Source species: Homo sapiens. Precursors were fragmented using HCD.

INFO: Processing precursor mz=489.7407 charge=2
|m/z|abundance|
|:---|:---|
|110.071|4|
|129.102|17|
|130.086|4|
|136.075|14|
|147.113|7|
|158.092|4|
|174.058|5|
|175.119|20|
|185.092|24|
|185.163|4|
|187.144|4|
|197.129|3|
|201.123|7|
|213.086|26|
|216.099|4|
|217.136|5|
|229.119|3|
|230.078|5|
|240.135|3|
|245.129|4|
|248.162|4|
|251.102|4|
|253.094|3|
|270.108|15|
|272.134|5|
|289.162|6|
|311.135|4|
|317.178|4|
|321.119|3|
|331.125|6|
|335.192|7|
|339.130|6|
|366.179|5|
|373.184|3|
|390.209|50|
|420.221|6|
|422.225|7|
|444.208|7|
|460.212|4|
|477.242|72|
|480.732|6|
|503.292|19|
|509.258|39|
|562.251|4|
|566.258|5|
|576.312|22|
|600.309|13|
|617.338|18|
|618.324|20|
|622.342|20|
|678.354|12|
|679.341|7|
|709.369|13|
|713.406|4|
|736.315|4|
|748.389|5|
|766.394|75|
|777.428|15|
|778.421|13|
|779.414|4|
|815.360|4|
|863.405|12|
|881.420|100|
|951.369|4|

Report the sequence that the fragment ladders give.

At charge 2+, a precursor m/z of 489.7407 gives a neutral mass of 977.467 Da.

From the C-terminus, the y series, with water plus one proton (19.018) as its origin:
y1 147.113: +128.095 = K
y2 248.162: +101.049 = T
y3 335.192: +87.030 = S
y4 422.225: +87.033 = S
y5 509.258: +87.033 = S
y6 622.342: +113.084 = L/I
y7 709.369: +87.027 = S
y8 766.394: +57.025 = G
y9 881.420: +115.026 = D
Step from the final y ion to the whole peptide (MH+): 97.05 = P

Take a proton (1.007) as the start and read the b series from the N-terminus:
b2 213.086: +212.079 = perhaps D + P (order unknown)
b3 270.108: +57.022 = G

Peptide matched to the spectrum: PDGSISSSTK, computed mass 977.467 Da. The ladders do not distinguish L from I.

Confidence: firm, 99%
Peaks accounted for:
129.102 y1-H2O
130.086 y1-NH3
147.113 y1
185.092 a2
201.123 internal SI
213.086 b2
248.162 y2
270.108 b3
317.178 y3-H2O
335.192 y3
339.130 b4-H2O
422.225 y4
480.732 prec-H2O++
509.258 y5
622.342 y6
709.369 y7
748.389 y8-H2O
766.394 y8
863.405 y9-H2O
881.420 y9